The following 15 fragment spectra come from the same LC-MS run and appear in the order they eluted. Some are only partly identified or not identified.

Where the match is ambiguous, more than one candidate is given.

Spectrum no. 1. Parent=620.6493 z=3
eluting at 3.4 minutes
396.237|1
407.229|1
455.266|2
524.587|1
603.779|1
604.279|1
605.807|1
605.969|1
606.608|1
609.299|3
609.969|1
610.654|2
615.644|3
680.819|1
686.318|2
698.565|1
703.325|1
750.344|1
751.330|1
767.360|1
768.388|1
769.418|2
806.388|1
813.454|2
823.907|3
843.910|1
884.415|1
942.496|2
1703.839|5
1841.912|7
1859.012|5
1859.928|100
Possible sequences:
1. [Carbamidomethyl]-RLQSIGTENTEENRR, probability 40%
Labelled peaks: b7^2+ = 407.23, b3 = 455.27, y5-17 = 686.32, y12^2+ = 703.33, y13^2+ = 767.36, b7 = 813.45, y14^2+ = 823.91, b8 = 942.50, p = 1859.93

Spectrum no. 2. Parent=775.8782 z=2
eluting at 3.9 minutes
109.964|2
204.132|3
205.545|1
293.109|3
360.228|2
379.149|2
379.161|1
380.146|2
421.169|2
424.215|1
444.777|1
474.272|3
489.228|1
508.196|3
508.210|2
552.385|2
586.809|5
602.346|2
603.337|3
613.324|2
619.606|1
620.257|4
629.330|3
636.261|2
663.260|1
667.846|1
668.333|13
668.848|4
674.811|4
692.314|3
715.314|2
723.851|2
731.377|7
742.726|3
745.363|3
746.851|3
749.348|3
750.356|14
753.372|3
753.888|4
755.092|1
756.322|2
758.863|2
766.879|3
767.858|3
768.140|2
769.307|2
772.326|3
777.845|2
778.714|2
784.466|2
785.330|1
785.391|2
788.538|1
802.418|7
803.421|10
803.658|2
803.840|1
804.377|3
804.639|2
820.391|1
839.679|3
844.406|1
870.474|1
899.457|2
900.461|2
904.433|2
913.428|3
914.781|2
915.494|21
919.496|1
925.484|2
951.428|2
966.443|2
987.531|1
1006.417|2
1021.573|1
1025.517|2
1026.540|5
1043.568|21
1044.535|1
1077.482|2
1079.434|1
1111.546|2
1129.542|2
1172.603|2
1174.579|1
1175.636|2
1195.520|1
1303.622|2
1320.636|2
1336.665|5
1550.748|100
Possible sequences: unassigned

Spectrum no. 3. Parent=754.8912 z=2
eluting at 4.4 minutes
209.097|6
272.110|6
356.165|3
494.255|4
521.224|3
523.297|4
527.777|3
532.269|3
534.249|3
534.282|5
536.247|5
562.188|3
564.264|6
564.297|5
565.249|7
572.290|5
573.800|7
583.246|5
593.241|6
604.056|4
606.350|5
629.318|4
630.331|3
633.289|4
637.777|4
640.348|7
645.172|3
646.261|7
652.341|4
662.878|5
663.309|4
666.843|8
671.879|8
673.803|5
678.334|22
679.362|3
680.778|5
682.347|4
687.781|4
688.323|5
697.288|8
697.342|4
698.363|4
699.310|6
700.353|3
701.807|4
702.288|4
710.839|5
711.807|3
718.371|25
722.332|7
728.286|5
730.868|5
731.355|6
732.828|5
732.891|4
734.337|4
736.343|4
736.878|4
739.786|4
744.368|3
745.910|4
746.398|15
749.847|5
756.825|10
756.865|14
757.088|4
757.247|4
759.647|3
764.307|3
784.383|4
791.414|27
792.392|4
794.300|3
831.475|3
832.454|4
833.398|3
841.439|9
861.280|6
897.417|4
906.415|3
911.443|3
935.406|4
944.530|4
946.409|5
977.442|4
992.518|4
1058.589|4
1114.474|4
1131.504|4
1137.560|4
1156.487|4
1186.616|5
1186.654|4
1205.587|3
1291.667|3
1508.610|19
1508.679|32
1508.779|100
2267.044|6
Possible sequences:
1. GAH[Carbamidomethyl]QNIIPSSTGAAK, probability 15%
2. [Carbamidomethyl]-GAHQNIIPSSTGAAK, probability 15%
The site of the modification is ambiguous.
Labelled peaks for the leading candidate: y6 = 534.28, b5 = 565.25, b6 = 678.33, y13-17^2+ = 682.35, y8-18 = 700.35, y8 = 718.37, b7 = 791.41, y10 = 944.53, y11 = 1058.59, y12 = 1186.65, p = 1508.78

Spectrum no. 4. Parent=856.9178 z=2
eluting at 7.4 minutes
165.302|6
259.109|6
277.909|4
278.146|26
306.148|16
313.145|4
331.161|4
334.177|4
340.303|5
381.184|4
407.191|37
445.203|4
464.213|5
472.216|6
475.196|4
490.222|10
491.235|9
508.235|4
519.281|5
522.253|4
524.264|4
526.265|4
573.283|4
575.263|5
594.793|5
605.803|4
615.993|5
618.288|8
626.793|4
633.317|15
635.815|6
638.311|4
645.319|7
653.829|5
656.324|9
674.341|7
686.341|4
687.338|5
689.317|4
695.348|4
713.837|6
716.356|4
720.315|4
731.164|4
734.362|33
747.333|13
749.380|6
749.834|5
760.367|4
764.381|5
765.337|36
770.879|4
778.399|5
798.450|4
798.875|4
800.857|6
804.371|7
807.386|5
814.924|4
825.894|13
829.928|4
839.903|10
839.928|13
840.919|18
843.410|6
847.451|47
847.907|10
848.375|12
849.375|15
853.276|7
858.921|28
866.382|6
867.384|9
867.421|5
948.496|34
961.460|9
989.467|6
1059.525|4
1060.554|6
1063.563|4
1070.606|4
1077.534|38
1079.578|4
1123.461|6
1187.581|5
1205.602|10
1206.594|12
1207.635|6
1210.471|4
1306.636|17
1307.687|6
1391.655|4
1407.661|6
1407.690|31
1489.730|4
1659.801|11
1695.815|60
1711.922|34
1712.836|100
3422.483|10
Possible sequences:
1. [Carbamidomethyl]-TFTTQETITNAETAK, probability 75%
Labelled peaks: a2 = 278.15, b2 = 306.15, internal TTQ = 331.16, b3 = 407.19, b4-18 = 490.22, b4 = 508.24, y5 = 519.28, y11-17^2+ = 594.79, b5-18 = 618.29, y6 = 633.32, y12-17^2+ = 645.32, y12^2+ = 653.83, y13-18^2+ = 695.35, y7-18 = 716.36, y7 = 734.36, b6-18 = 747.33, b6 = 765.34, y8 = 847.45, p-18^2+ = 847.91, b7-18 = 848.38, b7-17 = 849.38, b7 = 866.38, y9 = 948.50, b8-18 = 961.46, y10-18 = 1059.53, y10 = 1077.53, y11-18 = 1187.58, y11 = 1205.60, y12 = 1306.64, y13 = 1407.69, p = 1712.84

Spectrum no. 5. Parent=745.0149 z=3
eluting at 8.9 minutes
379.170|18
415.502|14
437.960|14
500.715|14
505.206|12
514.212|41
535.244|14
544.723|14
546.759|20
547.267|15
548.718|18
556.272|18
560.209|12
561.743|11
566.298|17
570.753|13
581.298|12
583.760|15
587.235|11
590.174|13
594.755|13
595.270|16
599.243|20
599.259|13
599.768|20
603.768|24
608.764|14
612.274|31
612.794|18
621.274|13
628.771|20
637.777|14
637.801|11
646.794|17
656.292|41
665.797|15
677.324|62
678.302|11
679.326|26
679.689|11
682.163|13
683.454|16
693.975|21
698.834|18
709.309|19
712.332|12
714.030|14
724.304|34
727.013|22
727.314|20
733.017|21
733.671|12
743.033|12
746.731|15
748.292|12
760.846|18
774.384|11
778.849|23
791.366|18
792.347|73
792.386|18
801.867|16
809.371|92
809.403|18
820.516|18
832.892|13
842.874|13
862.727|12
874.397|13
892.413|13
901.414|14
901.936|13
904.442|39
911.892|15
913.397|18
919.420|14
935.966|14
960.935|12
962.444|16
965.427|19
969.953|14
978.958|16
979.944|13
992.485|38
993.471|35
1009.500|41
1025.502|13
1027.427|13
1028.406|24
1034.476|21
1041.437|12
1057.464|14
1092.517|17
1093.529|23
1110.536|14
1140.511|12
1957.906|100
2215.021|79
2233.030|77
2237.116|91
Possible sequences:
1. FQSSHHSTDITSLDQ[Ammonia-loss]YVER, probability 35%
Labelled peaks: b9-18^2+ = 505.21, b9^2+ = 514.21, y9^2+ = 547.27, b10-18^2+ = 561.74, y4 = 566.30, b10^2+ = 570.75, b11-18^2+ = 612.27, b11^2+ = 621.27, b12-17^2+ = 656.29, y5 = 677.32, b13-18^2+ = 712.33, b6 = 724.30, b14^2+ = 778.85, y6 = 792.35, y15^2+ = 892.41, b17^2+ = 965.43, y8 = 992.49, b9 = 1027.43, y18-18^2+ = 1034.48, y9 = 1093.53, b10 = 1140.51, y17 = 1957.91

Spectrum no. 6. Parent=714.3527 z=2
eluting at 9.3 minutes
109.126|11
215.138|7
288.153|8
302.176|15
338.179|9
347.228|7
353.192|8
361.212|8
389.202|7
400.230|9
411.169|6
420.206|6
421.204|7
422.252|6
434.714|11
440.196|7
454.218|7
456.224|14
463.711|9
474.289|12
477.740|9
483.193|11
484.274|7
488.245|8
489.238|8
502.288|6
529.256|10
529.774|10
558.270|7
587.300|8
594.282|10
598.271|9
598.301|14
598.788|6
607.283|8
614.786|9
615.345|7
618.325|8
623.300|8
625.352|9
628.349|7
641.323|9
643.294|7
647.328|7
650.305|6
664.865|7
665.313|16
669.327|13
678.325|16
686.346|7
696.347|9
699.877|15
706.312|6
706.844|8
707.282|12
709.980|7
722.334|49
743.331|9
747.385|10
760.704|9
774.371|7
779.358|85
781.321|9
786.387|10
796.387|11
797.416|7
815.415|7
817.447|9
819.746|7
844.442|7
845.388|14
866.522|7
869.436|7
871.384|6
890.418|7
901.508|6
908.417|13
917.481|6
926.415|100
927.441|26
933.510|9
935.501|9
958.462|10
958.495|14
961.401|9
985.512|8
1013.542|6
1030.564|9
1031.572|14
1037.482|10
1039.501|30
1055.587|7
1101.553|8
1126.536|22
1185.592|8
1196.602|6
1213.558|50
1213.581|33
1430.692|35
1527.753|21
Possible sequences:
1. TISSLFGGGTSSDAK, probability 99%
PTMs: none
Formula: C60H98N16O24
Theoretical neutral mass: 1426.6940 Da
Mass error: -2.2 ppm
Intensity explained: 35%
Bond coverage: 8 of 14
Labelled peaks: b2 = 215.14, internal ISS = 288.15, b3 = 302.18, b4 = 389.20, y4 = 420.21, y10^2+ = 463.71, a5 = 474.29, b5-18 = 484.27, y5-18 = 489.24, b5 = 502.29, y13^2+ = 607.28, y7 = 665.31, y8 = 722.33, y9 = 779.36, y10-18 = 908.42, y10 = 926.42, y11 = 1039.50, y12 = 1126.54, y13 = 1213.58

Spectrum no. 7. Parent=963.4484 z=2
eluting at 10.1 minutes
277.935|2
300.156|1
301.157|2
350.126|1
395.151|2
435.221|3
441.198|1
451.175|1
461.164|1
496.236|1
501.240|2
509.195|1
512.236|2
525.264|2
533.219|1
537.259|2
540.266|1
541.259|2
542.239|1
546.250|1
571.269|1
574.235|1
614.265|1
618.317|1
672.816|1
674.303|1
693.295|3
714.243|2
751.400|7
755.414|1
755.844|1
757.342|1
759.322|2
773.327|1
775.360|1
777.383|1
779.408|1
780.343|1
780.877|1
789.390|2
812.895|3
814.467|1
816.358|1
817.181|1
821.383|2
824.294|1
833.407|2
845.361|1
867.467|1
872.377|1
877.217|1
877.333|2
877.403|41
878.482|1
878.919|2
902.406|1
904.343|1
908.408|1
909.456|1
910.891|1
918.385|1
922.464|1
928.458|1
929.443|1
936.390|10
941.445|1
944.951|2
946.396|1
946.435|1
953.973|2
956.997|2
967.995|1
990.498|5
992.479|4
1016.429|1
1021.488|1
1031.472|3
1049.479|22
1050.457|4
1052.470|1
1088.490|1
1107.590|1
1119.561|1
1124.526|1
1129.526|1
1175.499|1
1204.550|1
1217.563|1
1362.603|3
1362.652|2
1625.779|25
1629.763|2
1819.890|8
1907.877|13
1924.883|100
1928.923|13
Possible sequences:
1. YADLTEDQLPSC[Carbamidomethyl]E[Carbamidomethyl]SLK, probability 35%
Labelled peaks: internal ADL = 300.16, b3 = 350.13, b5-18 = 546.25, y11-18^2+ = 672.82, b6 = 693.30, y6 = 780.34, y7 = 877.40, b8-18 = 918.39, b8 = 936.39, y8 = 990.50, b9-18 = 1031.47, b9 = 1049.48, b10-17 = 1129.53, y11 = 1362.60

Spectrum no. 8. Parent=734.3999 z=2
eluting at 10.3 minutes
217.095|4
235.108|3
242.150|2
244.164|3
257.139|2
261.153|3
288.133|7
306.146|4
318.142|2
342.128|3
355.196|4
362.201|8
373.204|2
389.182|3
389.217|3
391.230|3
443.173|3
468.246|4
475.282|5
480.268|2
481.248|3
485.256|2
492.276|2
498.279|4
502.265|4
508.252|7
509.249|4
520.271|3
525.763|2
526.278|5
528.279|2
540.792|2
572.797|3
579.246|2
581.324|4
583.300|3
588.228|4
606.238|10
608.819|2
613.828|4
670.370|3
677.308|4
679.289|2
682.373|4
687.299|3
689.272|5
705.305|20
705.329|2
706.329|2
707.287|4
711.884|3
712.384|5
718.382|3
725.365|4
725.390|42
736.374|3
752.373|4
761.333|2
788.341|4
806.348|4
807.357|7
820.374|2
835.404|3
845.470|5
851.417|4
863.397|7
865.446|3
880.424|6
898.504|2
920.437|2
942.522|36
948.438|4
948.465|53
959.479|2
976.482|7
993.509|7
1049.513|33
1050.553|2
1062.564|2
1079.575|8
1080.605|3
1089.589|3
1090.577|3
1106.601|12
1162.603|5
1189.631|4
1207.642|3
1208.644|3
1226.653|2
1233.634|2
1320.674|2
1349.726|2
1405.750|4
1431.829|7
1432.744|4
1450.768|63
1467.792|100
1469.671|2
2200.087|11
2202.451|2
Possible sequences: no reliable match

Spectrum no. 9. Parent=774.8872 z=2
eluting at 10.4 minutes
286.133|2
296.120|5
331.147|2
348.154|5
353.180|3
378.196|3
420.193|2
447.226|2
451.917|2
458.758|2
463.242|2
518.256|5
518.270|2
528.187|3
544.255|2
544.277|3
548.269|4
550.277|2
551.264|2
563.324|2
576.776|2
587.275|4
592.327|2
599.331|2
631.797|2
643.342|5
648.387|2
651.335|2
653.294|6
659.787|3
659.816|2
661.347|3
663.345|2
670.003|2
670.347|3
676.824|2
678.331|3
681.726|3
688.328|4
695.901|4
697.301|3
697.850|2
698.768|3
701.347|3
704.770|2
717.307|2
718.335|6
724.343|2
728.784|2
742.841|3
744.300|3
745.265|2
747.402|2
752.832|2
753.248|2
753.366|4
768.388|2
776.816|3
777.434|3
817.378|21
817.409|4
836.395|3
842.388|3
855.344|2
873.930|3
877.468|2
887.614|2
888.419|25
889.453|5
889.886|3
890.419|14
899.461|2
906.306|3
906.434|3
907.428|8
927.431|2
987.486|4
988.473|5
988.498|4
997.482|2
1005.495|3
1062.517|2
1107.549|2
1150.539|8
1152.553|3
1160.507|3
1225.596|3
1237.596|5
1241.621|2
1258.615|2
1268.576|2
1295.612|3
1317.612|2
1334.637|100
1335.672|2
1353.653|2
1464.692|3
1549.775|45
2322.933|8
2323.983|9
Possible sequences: no reliable match

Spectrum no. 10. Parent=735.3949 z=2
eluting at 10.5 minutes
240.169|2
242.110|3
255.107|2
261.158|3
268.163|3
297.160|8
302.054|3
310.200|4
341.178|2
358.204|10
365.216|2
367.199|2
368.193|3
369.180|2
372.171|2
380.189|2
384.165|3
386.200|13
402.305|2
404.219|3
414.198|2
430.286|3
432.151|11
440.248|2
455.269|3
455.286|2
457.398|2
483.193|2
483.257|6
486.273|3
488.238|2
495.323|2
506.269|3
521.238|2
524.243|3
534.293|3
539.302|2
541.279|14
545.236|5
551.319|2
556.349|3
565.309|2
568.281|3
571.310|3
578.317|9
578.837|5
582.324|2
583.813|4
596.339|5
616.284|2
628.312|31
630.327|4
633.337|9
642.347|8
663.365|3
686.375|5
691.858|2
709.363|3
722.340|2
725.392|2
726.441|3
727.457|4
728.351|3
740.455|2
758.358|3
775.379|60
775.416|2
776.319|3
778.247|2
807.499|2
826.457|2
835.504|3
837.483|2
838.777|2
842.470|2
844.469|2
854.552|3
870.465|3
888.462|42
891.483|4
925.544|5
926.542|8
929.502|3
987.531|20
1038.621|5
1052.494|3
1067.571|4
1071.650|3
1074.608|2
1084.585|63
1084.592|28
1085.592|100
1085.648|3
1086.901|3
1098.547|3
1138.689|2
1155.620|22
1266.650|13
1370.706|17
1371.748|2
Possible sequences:
1. VSQAPVIFSHSAAR, probability 99%
PTMs: none
Formula: C65H104N20O19
Theoretical neutral mass: 1468.7787 Da
Mass error: -2.3 ppm
Intensity explained: 45%
Bond coverage: 10 of 13
Labelled peaks: internal IF = 261.16, internal APV = 268.16, a4 = 358.20, b4-18 = 368.19, b4 = 386.20, y4 = 404.22, b5 = 483.26, y5 = 541.28, y11^2+ = 578.32, b6 = 582.32, y6 = 628.31, y12-18^2+ = 633.34, y12^2+ = 642.35, y7-17 = 758.36, y7 = 775.38, b8 = 842.47, y8 = 888.46, b9 = 929.50, y9 = 987.53, y10 = 1084.59, y11 = 1155.62, y12-17 = 1266.65, y13 = 1370.71

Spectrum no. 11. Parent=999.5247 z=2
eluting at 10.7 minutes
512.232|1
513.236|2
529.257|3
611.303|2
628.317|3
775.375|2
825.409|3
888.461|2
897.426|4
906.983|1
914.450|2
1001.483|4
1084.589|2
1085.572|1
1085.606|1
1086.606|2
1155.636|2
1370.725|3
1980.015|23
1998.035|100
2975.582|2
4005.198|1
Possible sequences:
1. [Carbamidomethyl]-QTLEVSQAPVIFSHSAAR, probability 35%
Labelled peaks: b4-17 = 512.23, b4 = 529.26, b5-17 = 611.30, y6 = 628.32, y7 = 775.38, b7-18 = 825.41, y8 = 888.46, b8-17 = 897.43, y17^2+ = 906.98, b8 = 914.45, y10 = 1084.59, y11 = 1155.64, b12 = 1370.73, p = 1998.04

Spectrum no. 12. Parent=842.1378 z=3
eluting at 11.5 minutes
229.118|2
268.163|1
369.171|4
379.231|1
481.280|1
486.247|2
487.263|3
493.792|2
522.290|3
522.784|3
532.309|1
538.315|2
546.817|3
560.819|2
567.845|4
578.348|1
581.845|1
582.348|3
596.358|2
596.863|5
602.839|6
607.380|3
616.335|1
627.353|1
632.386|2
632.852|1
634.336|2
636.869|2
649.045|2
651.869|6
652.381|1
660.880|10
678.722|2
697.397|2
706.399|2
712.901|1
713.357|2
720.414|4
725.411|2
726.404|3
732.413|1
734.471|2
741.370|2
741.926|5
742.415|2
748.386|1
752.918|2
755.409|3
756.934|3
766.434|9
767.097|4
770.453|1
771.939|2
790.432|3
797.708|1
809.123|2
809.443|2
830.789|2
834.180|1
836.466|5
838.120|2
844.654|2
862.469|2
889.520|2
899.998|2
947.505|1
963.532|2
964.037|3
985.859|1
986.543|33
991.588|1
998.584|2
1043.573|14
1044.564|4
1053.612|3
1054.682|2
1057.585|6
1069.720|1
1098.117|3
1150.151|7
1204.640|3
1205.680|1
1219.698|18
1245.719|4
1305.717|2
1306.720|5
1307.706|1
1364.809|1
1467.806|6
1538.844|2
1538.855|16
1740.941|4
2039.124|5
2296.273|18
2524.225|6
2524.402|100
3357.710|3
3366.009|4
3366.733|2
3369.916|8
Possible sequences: unassigned

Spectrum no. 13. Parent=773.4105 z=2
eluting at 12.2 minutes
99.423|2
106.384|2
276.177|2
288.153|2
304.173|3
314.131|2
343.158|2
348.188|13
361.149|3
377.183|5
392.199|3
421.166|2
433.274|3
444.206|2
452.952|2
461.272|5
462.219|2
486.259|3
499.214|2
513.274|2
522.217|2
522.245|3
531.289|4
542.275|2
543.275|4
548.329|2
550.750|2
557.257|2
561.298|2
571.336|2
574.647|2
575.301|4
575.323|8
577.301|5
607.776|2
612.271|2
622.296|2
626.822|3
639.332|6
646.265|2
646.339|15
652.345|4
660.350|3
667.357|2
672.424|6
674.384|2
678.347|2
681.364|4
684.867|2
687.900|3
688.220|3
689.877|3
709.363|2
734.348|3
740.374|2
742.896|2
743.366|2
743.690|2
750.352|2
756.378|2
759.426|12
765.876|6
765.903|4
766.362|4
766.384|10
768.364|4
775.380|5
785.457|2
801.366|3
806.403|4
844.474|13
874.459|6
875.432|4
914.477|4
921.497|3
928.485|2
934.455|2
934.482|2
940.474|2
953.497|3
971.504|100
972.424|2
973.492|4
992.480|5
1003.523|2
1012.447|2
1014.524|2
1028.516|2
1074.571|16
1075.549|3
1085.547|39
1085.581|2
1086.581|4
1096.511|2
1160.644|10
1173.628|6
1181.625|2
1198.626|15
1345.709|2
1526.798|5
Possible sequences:
1. LAYINPDLALEE[Carbamidomethyl]K, probability 35%
2. LAYINPDLALE[Carbamidomethyl]EK, probability 35%
The site of the modification is ambiguous.
Labelled peaks for the leading candidate: b3 = 348.19, y3-18 = 444.21, b4 = 461.27, y3 = 462.22, y8^2+ = 486.26, y9^2+ = 543.28, y4 = 575.30, b5 = 575.32, internal PDLALE = 639.33, y5 = 646.34, y11^2+ = 681.36, y6 = 759.43, y7 = 874.46, b9-18 = 953.50, b9 = 971.50, y9 = 1085.55, y10-17 = 1181.63, y10 = 1198.63

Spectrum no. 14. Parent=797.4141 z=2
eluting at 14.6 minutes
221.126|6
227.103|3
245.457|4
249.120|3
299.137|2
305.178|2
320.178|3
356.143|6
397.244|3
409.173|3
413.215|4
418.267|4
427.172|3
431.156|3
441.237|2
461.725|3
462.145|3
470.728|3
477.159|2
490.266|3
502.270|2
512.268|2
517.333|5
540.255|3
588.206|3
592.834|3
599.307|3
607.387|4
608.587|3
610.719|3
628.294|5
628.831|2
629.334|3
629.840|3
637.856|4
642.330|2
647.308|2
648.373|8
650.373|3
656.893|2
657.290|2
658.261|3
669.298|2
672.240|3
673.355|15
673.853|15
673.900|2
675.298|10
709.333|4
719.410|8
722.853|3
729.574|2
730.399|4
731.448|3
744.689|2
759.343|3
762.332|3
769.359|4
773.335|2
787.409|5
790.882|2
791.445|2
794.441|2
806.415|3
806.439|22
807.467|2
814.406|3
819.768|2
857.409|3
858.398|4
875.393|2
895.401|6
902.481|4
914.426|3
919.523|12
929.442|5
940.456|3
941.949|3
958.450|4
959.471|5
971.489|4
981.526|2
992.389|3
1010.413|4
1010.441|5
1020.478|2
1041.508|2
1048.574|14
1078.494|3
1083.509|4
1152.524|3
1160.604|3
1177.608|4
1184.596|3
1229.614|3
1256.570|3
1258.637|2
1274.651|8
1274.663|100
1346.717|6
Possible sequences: none found

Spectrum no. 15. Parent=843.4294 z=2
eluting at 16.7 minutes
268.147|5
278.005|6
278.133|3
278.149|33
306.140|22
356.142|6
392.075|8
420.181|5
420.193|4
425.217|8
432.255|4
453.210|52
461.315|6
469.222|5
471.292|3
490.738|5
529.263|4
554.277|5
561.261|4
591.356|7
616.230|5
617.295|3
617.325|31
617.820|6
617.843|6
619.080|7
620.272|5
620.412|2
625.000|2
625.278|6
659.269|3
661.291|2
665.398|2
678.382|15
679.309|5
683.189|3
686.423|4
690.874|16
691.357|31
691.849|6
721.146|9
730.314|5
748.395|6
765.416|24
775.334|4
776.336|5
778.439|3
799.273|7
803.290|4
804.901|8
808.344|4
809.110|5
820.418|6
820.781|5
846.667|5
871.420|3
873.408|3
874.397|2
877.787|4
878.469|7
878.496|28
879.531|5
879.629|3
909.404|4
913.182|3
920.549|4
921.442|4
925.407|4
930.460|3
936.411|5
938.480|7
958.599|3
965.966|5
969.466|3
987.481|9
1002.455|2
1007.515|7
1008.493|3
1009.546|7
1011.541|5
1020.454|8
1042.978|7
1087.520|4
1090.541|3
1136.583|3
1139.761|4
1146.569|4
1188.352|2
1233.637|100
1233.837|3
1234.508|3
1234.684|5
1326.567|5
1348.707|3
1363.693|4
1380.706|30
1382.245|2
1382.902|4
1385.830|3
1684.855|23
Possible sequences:
1. [Carbamidomethyl]-TFFPEEISSMVLTK, probability 75%
Labelled peaks: a2 = 278.15, b2 = 306.14, internal PEE = 356.14, a3 = 425.22, b3 = 453.21, y5 = 591.36, y11^2+ = 617.33, b5-18 = 661.29, y6 = 678.38, b5 = 679.31, y7-17 = 748.40, y7 = 765.42, b6 = 808.34, y8 = 878.50, b7 = 921.44, y10 = 1136.58, y11 = 1233.64, y12-17 = 1363.69, y12 = 1380.71

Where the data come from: This one is from Mus musculus. Sample conditions: material: sperm; genotype: wild type; extract: urea lysate, trypsin digest. The digest was prepared with trypsin. Tandem mass spectra were obtained on timsTOF Pro.